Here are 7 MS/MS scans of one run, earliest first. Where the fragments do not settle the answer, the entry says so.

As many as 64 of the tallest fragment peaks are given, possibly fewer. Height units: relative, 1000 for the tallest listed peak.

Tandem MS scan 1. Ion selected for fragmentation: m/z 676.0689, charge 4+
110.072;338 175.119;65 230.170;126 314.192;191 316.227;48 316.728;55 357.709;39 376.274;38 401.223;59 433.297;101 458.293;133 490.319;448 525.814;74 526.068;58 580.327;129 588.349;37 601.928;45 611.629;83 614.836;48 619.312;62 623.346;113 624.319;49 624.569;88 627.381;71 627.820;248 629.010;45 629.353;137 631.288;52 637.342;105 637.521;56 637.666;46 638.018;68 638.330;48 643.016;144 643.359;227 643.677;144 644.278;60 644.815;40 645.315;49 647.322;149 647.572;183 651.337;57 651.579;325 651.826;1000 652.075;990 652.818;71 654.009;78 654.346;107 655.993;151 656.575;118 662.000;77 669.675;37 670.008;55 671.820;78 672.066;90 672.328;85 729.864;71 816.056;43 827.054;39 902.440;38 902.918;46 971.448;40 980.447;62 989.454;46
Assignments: 376.27 -> y1 +K[TMT6plex]; 433.30 -> y2 +G; 490.32 -> y3 +G; 627.38 -> y4 +H; 314.19 -> y4^2; 357.71 -> y5^2 +S; 401.22 -> y6^2 +S; 458.29 -> b4^2; 580.33 -> b6^2 +ED; 614.84 -> b7-98^2; 729.86 -> b9-98^2; 651.58 -> prec-98^4; 671.82 -> prec-17^4; 110.07 -> imm H; 230.17 -> whole tag; 672.07 -> prec-17^4+i
Match: [TMT6plex]-GRK[TMT6plex]DEDS[Phospho]DDESQSSHGGK[TMT6plex]
Chance of being right: 0.90
Formula: C97[13C]12H177N29[15N]3O45P | Mass error: -4.9 ppm | Bonds covered: 8 of 17 | Organism: Mus musculus

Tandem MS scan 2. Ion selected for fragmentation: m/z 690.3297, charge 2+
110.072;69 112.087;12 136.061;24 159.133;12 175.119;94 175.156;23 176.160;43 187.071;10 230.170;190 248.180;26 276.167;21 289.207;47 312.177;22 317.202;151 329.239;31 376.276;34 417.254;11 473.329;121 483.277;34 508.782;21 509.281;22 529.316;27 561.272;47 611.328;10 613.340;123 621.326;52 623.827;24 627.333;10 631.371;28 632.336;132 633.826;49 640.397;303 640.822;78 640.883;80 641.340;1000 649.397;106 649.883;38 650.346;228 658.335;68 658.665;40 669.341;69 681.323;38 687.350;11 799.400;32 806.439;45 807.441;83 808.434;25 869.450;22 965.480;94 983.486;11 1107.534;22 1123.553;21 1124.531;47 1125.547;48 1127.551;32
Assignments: 175.12 -> y1 +R; 276.17 -> y2 +T; 613.34 -> y5 +SIH; 799.40 -> y7 +AD; 317.20 -> b1 +[TMT6plex]-S; 509.28 -> y4-17; 965.48 -> y9-98; 483.28 -> b3-98; 669.34 -> b5-98; 869.45 -> b7-98; 289.21 -> a1; 641.34 -> prec-98^2; 681.32 -> prec-18^2; 187.07 -> int(AD); 110.07 -> imm H; 112.09 -> imm R-17; 230.17 -> whole tag
Match: [TMT6plex]-SPS[Phospho]ADSIHTR
Chance of being right: 0.65
Other candidates: [TMT6plex]-S[Phospho]PSADSIHTR 0.35
The doubt is over which residue is modified.
Organism: Mus musculus

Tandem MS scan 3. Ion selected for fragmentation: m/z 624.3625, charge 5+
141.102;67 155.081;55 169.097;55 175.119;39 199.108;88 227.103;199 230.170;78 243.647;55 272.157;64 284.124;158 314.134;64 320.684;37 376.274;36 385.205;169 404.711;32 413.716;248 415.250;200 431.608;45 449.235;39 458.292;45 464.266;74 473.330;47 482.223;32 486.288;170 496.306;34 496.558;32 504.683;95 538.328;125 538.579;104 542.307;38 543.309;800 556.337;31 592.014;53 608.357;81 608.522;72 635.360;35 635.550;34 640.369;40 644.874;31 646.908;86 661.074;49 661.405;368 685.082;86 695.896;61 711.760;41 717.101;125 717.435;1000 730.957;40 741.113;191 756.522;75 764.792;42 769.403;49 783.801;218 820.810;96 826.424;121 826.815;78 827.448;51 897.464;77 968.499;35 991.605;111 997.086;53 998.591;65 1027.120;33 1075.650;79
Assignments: 175.12 -> y1 +R; 756.52 -> y7^2; 504.68 -> y7^3; 991.61 -> y11^2; 661.41 -> y11^3; 1027.12 -> y12^2 +A; 685.08 -> y12^3; 1075.65 -> y13^2 +P; 717.44 -> y13^3; 741.11 -> y14^3 +A; 764.79 -> y15^3 +A; 783.80 -> y16^3 +G; 826.82 -> y17^3 +E; 415.25 -> b2 +[TMT6plex]-GQ; 486.29 -> b3 +A; 543.31 -> b4 +G; 769.40 -> b6 +PE; 826.42 -> b7 +G; 897.46 -> b8 +A; 968.50 -> b9 +A; 458.29 -> a3; 141.10 -> int(AP-28); 155.08 -> int(GP); 169.10 -> int(AP); 199.11 -> int(PE-28); 227.10 -> int(PE); 284.12 -> int(GPE); 230.17 -> whole tag
Match: [TMT6plex]-GQAGPEGAAPAPEEDK[TMT6plex]K[TMT6plex]PK[TMT6plex]PAR
Chance of being right: 0.99
Formula: C126[13C]16H233N33[15N]4O40 | Mass error: +0.2 ppm | Bonds covered: 12 of 21 | Organism: Mus musculus

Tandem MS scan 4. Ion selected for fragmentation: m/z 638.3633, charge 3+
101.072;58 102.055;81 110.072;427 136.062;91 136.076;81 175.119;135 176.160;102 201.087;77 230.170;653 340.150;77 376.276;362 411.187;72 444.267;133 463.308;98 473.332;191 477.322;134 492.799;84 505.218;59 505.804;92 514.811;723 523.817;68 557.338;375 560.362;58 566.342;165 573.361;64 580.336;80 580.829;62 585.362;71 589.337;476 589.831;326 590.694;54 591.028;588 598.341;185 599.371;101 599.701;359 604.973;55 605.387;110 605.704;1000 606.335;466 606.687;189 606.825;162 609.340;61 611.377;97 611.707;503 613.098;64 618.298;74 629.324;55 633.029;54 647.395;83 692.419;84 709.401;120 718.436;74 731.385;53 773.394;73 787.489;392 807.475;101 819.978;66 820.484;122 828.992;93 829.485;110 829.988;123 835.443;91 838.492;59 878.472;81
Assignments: 376.28 -> y1 +K[TMT6plex]; 463.31 -> y2 +S; 787.49 -> y5 +PVQ; 444.27 -> b2 +[TMT6plex]-VD; 573.36 -> y3-18; 514.81 -> b6-98^2; 605.70 -> prec-98^3; 101.07 -> imm Q; 230.17 -> whole tag
Match: [TMT6plex]-VDGK[TMT6plex]TS[Phospho]PVQSK[TMT6plex]
Chance of being right: 0.85
Other candidates: [TMT6plex]-VDGK[TMT6plex]T[Phospho]SPVQSK[TMT6plex] 0.05
The doubt is over which residue is modified.
Formula: C72[13C]12H145N17[15N]3O27P | Mass error: +2.2 ppm | Bonds covered: 4 of 10 | Organism: Mus musculus

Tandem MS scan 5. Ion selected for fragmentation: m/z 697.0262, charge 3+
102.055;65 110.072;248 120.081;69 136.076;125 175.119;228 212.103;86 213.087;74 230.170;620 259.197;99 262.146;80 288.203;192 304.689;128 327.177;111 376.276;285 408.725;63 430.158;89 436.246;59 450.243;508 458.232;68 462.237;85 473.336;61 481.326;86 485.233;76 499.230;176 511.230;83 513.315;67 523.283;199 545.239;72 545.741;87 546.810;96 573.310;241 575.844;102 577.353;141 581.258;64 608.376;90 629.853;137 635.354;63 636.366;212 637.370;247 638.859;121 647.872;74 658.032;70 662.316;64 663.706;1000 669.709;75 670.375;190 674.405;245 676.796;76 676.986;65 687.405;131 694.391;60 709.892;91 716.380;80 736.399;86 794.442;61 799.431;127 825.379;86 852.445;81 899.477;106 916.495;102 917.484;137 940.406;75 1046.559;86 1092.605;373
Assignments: 175.12 -> y1 +R; 288.20 -> y2 +I; 799.43 -> y7; 1092.61 -> y10 +PPV; 546.81 -> y10^2; 573.31 -> b3 +[TMT6plex]-VED; 408.73 -> b5^2 +SR; 499.23 -> b6^2 +T[Phospho]; 709.89 -> y13-98^2; 899.48 -> b6-98; 450.24 -> b6-98^2; 852.45 -> b14-98^2; 102.06 -> imm E; 230.17 -> whole tag
Match: [TMT6plex]-VEDSRT[Phospho]PPVPTPSEIR
Chance of being right: 0.85
Formula: C84[13C]4H147N23[15N]O32P | Mass error: +5.4 ppm | Bonds covered: 6 of 15 | Organism: Mus musculus

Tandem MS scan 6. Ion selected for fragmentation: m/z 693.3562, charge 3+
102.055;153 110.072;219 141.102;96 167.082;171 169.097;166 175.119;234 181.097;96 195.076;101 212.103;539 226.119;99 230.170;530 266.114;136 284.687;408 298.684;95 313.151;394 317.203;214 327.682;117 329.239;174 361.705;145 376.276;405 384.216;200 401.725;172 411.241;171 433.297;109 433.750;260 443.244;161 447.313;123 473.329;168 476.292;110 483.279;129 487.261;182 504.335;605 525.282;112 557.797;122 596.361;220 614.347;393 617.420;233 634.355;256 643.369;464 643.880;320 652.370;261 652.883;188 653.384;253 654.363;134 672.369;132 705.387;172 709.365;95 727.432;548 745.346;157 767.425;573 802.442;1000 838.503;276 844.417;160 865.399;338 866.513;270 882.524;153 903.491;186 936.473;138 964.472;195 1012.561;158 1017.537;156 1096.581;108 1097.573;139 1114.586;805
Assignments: 175.12 -> y1 +R; 634.36 -> y6; 705.39 -> y7 +A; 802.44 -> y8 +P; 401.73 -> y8^2; 903.49 -> y9 +T; 1017.54 -> y10 +N; 1114.59 -> y11 +P; 557.80 -> y11^2; 317.20 -> b1 +[TMT6plex]-S; 865.40 -> b6; 964.47 -> b7 +V; 443.24 -> y9-18^2; 1096.58 -> y11-18; 483.28 -> b3-98; 596.36 -> b4-98; 653.38 -> b5-98; 767.43 -> b6-98; 936.47 -> a7; 313.15 -> int(PNT); 230.17 -> whole tag
Match: [TMT6plex]-SPS[Phospho]LGNVPNTPASTISAR
Chance of being right: 0.90
Other candidates: [TMT6plex]-S[Phospho]PSLGNVPNTPASTISAR 0.10
The doubt is over which residue is modified.
Formula: C82[13C]4H146N24[15N]O32P | Mass error: +2.9 ppm | Bonds covered: 9 of 17 | Organism: Mus musculus

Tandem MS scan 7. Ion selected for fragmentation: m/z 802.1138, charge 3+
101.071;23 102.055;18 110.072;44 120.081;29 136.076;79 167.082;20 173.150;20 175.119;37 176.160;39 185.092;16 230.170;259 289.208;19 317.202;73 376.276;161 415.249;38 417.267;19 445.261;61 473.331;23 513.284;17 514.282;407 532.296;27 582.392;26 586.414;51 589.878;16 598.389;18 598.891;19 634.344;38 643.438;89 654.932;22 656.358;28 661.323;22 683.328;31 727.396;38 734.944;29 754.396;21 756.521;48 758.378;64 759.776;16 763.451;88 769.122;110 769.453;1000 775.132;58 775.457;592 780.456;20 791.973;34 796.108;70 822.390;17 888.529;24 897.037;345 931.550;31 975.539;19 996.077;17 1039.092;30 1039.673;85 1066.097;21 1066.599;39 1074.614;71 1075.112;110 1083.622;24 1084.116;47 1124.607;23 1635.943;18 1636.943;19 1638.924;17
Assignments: 376.28 -> y1 +K[TMT6plex]; 586.41 -> y3 +PL; 643.44 -> y4 +G; 756.52 -> y5 +L; 1039.67 -> y8 +PSV; 598.39 -> y9^2 +R; 654.93 -> y10^2 +I; 734.94 -> y11^2 +C[Carbamidomethyl]; 791.97 -> y12^2 +N; 897.04 -> y14^2 +PI; 317.20 -> b1 +[TMT6plex]-S; 445.26 -> b2 +Q; 822.39 -> b5 +S[Phospho]PI; 683.33 -> b9^2; 589.88 -> y9-17^2; 888.53 -> y14-17^2; 931.55 -> y15-98^2; 514.28 -> b3-98; 634.34 -> b9-98^2; 289.21 -> a1; 417.27 -> a2; 769.45 -> prec-98^3; 796.11 -> prec-18^3; 167.08 -> int(PS-18); 185.09 -> int(PS); 101.07 -> imm Q; 230.17 -> whole tag; 598.89 -> y9^2+i
Match: [TMT6plex]-SQS[Phospho]PINC[Carbamidomethyl]IRPSVLGPLK[TMT6plex]
Chance of being right: 0.99
Formula: C97[13C]8H181N26[15N]2O31PS | Mass error: +3.4 ppm | Bonds covered: 12 of 16 | Organism: Mus musculus

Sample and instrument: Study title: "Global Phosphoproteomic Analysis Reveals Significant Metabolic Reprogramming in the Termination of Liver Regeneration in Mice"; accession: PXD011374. Species: Mus musculus. The study maps protein phosphorylation in mouse liver at day 5 after partial hepatectomy, the termination phase of liver regeneration. It compares this with control liver. Samples were TMT-labelled and pooled, fractionated by high-pH reverse-phase chromatography, and phosphopeptides were enriched before LC-MS/MS. Conditions of this sample: material: liver; extract: phosphopeptides (IMAC enrichment). Cleaved with trypsin. Instrument: Q Exactive Plus; fragmentation: HCD.